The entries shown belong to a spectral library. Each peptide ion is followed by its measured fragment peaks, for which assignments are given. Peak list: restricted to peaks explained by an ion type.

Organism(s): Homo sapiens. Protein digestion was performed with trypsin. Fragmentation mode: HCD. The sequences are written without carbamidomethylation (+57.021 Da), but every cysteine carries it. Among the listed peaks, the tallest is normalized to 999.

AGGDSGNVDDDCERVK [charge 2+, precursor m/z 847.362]
301.11	75	b(4)
542.18	129	b(7)-NH3
559.21	82	b(7)
641.25	102	b(8)-NH3
658.28	243	b(8)
691.35	424	y(5)
697.30	773	y(12)(2+)
754.82	111	y(13)(2+)
783.32	139	y(14)(2+)
806.37	522	y(6)
811.84	235	y(15)(2+)
838.35	301	precursor-H2O(2+)
838.86	513	precursor-H2O(2+) isotope
921.40	454	y(7)
1036.43	999	y(8)
1135.50	384	y(9)
1249.55	146	y(10)
1306.55	297	y(11)
1393.59	122	y(12)
Match confidence: near certain

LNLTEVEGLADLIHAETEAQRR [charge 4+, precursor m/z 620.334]
200.14	173	a(2)
201.12	208	EV-CO internal
203.10	108	TE-CO internal
211.11	170	b(2)-NH3
228.13	659	b(2)
229.12	93	EV internal
231.10	238	TE internal
242.15	99	GLA internal
330.17	113	TEV internal
342.20	86	DLI internal
425.24	92	b(4)-NH3
480.75	98	y(8)(2+)
549.28	317	y(9)(2+)
560.63	133	y(15)(3+)
605.82	193	y(10)(2+)
662.36	390	y(11)(2+)
719.87	332	y(12)(2+)
755.39	804	y(13)(2+)
811.93	171	y(14)(2+)
840.44	999	y(15)(2+)
895.96	159	y(16)-H2O(2+)
904.96	913	y(16)(2+)
954.50	485	y(17)(2+)
1019.02	141	y(18)(2+)
1069.55	109	y(19)(2+)
Match confidence: near certain

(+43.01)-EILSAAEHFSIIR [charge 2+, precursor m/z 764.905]
258.14	106	a(2)
286.14	856	b(2)
288.20	55	y(2)
296.20	37	ILS-H2O internal
314.21	37	ILS internal
386.72	32	y(6)(2+)
399.22	253	b(3)
401.29	35	y(3)
468.25	147	b(4)-H2O
486.25	83	b(4)
486.77	51	y(8)(2+)
488.32	119	y(4)
522.28	102	y(9)(2+)
539.28	139	b(5)-H2O
557.29	44	b(5)
565.80	292	y(10)(2+)
622.34	324	y(11)(2+)
628.33	49	b(6)
635.39	173	y(5)
678.88	173	y(12)(2+)
755.42	32	y(6)-NH3
755.91	73	precursor-H2O(2+)
756.40	124	precursor-NH3(2+)
772.44	345	y(6)
894.42	54	b(8)
901.49	302	y(7)
972.52	458	y(8)
1043.56	414	y(9)
1112.58	68	y(10)-H2O
1130.59	999	y(10)
1243.68	364	y(11)
1356.75	30	y(12)
Match confidence: near certain